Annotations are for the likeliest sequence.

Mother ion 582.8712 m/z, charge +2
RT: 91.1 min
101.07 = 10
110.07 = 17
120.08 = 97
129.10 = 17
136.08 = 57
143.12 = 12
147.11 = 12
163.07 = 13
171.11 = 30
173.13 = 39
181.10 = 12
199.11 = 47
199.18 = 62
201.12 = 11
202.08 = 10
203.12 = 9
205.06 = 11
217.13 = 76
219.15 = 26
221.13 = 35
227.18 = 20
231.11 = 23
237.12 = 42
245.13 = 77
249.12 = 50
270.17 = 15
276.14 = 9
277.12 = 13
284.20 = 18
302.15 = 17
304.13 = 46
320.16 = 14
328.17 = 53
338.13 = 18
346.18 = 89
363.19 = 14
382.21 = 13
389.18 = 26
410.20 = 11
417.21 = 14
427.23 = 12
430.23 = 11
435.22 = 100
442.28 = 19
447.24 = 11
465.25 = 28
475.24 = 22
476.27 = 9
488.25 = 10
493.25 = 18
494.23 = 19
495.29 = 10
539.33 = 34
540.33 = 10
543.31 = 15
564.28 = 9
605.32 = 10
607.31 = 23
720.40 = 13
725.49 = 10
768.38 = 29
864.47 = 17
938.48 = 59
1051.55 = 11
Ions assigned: no assignments
Hits: not identified
Neutral mass: 1163.728 Da

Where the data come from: enzyme=trypsin. The data were collected using HCD fragmentation.